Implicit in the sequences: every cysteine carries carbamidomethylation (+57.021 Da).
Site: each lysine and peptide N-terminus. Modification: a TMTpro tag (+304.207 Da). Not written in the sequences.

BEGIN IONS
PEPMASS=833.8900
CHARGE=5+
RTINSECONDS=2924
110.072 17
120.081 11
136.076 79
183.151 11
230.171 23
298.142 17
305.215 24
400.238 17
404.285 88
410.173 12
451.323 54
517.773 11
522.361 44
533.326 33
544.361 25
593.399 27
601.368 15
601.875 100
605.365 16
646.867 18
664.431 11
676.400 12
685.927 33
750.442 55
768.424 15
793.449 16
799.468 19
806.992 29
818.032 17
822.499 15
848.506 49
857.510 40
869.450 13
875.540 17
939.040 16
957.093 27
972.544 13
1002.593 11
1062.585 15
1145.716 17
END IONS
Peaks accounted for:
451.323,y1
522.361,y2
593.399,y3
664.431,y4
822.499,y6
1145.716,y9
818.032,y11++
404.285,b1
544.361,b5++
601.875,b6++
685.927,b8++
750.442,b9++
806.992,b10++
857.510,b11++
939.040,b12++
848.506,b11-H2O++
1062.585,b14-NH3++
298.142,internal PAE
799.468,internal PGPKD
136.076,Imm-Y
305.215,whole tag
Peptide matches: {"VPGPKDPAELTYYTLYNGKPLLGTAAAK": 0.99}
Modified residues: only the fixed ones | Calculated monoisotopic mass: 4164.3981 Da | Precursor error: +3.7 ppm | Backbone bonds with an ion: 15 of 27 | Order not shown by the fragments: P2-K5, P7-A8, Y13-N17, G18-K19, P20-L22, G23-T24

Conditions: Sample species: Mus musculus. Experimental condition: material: medial prefrontal cortex. Protease for the digest: trypsin. Acquired on Orbitrap Fusion Lumos.